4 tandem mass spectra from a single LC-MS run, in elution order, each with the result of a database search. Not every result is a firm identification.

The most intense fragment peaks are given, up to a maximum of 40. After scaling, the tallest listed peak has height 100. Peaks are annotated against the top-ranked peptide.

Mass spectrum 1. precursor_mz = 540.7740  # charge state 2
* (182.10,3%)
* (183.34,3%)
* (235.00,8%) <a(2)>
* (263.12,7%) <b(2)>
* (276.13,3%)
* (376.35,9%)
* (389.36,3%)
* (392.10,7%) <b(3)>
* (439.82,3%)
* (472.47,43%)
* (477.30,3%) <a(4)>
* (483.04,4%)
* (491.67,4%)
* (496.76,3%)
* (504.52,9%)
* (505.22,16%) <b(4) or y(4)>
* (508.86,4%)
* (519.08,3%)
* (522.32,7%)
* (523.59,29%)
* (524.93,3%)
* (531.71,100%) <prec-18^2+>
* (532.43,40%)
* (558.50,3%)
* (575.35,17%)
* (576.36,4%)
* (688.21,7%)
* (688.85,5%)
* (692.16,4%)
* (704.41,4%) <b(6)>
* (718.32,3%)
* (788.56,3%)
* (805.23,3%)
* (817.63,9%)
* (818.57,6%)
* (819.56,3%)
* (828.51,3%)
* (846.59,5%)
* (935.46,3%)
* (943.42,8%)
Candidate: MMEIAKAMR
Confidence: medium
Next best: HPQAEEIEK (very low)
The fragments do not clearly separate these candidates.

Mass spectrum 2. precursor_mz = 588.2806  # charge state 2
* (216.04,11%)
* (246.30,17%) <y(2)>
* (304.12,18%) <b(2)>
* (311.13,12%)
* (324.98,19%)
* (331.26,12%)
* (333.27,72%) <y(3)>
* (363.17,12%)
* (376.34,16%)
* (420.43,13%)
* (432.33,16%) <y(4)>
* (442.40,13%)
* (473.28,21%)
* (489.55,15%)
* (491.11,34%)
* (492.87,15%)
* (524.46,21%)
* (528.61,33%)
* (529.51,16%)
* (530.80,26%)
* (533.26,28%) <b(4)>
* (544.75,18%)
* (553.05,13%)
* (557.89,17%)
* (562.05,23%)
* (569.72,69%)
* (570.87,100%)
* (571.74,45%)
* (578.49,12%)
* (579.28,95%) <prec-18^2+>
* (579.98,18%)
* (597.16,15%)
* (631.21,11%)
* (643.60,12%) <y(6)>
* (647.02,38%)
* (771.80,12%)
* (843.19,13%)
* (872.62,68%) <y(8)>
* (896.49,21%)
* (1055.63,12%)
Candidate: C[+71.0371]ETQNPVSAR
Confidence: fairly high
Protein match: Cell adhesion molecule CEACAM5 (CEACAM5, P06731)

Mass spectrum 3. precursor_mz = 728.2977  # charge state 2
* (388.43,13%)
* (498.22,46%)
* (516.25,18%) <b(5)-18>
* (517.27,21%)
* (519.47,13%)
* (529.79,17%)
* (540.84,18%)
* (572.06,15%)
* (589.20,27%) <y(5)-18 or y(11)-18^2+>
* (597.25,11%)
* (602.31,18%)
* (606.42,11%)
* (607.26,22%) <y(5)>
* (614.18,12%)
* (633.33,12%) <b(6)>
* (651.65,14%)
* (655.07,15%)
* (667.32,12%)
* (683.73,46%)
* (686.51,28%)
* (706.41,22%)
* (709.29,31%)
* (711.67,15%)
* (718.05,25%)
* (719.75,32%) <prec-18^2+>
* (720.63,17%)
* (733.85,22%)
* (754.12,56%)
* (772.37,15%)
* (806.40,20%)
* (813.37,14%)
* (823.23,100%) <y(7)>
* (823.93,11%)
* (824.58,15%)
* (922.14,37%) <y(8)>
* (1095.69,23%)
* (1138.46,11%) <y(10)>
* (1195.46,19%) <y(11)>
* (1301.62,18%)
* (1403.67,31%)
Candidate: EMGSEVSEDSEEK
Confidence: high
Formula: C56H90N14O29S
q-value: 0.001
Protein match: GRIP and coiled-coil domain-containing protein 2 (GCC2, Q8IWJ2)

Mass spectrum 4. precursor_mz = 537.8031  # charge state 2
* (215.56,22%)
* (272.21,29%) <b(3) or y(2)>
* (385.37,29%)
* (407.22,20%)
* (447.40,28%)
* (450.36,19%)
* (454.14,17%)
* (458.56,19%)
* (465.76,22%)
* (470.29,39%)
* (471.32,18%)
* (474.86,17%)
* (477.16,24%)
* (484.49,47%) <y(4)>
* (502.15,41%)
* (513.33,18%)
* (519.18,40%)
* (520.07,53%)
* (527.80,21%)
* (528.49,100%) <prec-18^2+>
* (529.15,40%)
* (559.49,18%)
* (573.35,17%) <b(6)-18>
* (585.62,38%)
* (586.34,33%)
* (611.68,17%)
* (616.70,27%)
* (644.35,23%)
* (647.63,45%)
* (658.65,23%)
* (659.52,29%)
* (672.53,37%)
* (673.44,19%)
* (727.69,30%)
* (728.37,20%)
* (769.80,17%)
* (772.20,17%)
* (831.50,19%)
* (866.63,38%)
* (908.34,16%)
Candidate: SSPVYGLVPR
Confidence: low

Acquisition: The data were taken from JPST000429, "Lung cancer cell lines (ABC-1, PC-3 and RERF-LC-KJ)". Sample source (organism): Homo sapiens. Sample details: strain: ABC-1; material: cells; health: lung adenocarcinoma. Cleaved with trypsin. Spectra were acquired by CID fragmentation; the instrument was LTQ Orbitrap. Expect fragment mass errors of up to 0.5 m/z.